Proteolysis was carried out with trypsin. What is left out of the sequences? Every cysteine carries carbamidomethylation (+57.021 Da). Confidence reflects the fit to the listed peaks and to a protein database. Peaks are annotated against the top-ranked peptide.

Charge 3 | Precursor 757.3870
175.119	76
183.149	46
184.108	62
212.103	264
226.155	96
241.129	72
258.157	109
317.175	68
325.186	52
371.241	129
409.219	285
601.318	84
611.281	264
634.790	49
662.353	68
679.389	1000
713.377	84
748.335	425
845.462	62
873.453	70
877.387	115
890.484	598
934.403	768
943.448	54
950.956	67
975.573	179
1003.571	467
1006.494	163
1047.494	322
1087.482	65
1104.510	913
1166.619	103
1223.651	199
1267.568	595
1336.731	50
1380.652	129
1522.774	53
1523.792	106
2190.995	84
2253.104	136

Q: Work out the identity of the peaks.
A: 679.389: b_6; 1104.510: y_10; 934.403: y_8; 890.484: b_8; 1267.568: y_11; 1003.571: b_9; 748.335: y_6; 1047.494: y_9; 409.219: y_3; 212.103: int PN; 611.281: y_5; 1223.651: b_11; 975.573: a_9; 1380.652: y_12; 371.241: b_3; 877.387: y_7; 258.157: b_2; 1166.619: b_10; 175.119: y_1; 241.129: b_2-NH3; 873.453: b_8-NH3; 662.353: b_6-NH3; 1087.482: y_10-NH3; 184.108: int PN-CO; 325.186: int PNL; 1336.731: b_12

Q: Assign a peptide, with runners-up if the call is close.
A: TRLPPNPNLYGLGEHSDSFR [fairly confident]

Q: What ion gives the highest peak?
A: The identity of the m/z 679.389 peak is b_6: the first 6 residues (TRLPPN), charge 1+.

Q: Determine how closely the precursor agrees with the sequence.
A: The calculated m/z is 757.3819, so the error is +6.7 ppm.

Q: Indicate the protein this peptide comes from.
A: alpha-glucosidase (SMACR_08660, A0A8S8ZKC9), residues 146 to 165.